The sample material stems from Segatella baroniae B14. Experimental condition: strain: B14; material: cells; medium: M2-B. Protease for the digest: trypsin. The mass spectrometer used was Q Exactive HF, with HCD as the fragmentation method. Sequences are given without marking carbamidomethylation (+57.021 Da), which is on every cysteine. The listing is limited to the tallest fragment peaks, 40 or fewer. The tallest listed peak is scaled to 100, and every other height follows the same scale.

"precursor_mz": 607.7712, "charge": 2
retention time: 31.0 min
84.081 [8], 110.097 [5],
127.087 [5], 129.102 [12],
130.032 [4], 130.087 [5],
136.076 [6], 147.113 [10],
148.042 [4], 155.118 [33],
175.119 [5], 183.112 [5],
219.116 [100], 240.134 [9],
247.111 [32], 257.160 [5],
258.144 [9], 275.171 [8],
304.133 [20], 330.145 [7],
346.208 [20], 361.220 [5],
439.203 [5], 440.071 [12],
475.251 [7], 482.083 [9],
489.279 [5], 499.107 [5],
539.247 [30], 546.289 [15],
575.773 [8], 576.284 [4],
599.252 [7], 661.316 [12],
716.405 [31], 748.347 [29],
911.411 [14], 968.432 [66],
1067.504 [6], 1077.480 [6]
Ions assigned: 84.081 = imm K-NH3, 129.102 = y1-H2O, 130.087 = y1-NH3, 136.076 = imm Y, 147.113 = y1, 183.112 = b2-CH4SO, 219.116 = a2, 240.134 = b3-CH4SO, 247.111 = b2, 257.160 = y2-H2O, 258.144 = y2-NH3, 275.171 = y2, 304.133 = b3, 346.208 = y3, 475.251 = y4, 546.289 = y5, 575.773 = precursor-CH4SO++, 599.252 = precursor-NH3++, 661.316 = y6, 748.347 = y7, 911.411 = y8, 968.432 = y9, 1067.504 = y10
Top candidate: M(+15.99)VGYSDAEAQK
How sure: very high
Modified residues: oxidation on M1
Elemental formula: C50H79N13O20S
Explained intensity: 70%
Backbone bonds with an ion: 10 of 10
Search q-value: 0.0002
Protein match: Endopeptidase PepO (pepO, D8DUH8)
Position in protein: 203-213